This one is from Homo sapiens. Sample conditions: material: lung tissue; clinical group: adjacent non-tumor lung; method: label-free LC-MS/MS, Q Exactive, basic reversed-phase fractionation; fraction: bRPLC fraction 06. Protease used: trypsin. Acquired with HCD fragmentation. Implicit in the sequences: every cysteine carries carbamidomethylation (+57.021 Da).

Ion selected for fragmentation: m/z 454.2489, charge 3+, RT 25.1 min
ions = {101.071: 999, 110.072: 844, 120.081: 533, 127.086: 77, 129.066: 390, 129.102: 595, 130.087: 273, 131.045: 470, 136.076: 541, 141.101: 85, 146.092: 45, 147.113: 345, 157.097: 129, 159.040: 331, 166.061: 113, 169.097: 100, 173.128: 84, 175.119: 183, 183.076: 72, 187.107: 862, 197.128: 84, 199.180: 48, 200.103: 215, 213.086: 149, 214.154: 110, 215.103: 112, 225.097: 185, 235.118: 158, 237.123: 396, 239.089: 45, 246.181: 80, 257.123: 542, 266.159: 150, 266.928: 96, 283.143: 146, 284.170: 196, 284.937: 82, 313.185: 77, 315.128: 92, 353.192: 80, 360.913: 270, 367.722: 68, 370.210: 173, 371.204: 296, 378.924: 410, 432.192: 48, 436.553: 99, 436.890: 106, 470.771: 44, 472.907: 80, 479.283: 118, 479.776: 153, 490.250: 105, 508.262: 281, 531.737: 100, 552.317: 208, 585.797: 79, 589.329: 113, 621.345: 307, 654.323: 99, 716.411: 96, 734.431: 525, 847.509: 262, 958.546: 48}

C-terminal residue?
That is lysine (K).

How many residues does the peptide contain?
Residues: 12.

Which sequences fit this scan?
(+43.01)-DVGAQILLHSHK 0.99

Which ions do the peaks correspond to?
101.071 immonium Q, 110.072 immonium H, 129.102 y1-18, 130.087 y1-17, 131.045 a1, 147.113 y1, 159.040 b1, 257.123 int. GAQ, 266.159 y2-18, 284.170 y2, 313.185 int. AQI, 315.128 b3, 353.192 y3-18, 367.722 y6^2, 370.210 int. GAQI, 371.204 y3, 479.283 y8-18^2, 479.776 y8-17^2, 490.250 y4-18, 508.262 y4, 552.317 y10^2, 621.345 y5, 716.411 y6-18, 734.431 y6, 847.509 y7, 958.546 y8-17